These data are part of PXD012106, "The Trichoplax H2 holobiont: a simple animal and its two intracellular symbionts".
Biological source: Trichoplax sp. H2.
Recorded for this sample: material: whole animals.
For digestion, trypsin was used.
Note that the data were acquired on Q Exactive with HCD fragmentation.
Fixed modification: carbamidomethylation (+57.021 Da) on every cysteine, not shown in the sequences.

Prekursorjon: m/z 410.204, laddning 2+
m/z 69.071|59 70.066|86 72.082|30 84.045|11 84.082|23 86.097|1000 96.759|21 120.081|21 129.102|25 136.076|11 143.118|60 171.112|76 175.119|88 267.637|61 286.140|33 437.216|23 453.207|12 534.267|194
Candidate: IGDPFDR
P(correct): 0.95
Not ruled out: none in contention
Modifications: none
Formula: C36H54N10O12
Backbone bonds with an ion: 4 of 6
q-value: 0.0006
Precursor neutral mass: 818.393 Da
Peak assignments:
m/z 69.071|59(unassigned) 70.066|86(P immonium) 72.082|30(unassigned) 84.045|11(unassigned) 84.082|23(unassigned) 86.097|1000(L/I immonium) 96.759|21(unassigned) 120.081|21(F immonium) 129.102|25(unassigned) 136.076|11(unassigned) 143.118|60(a2) 171.112|76(b2) 175.119|88(y1) 267.637|61(y4^2) 286.140|33(b3) 437.216|23(y3) 453.207|12(unassigned) 534.267|194(y4)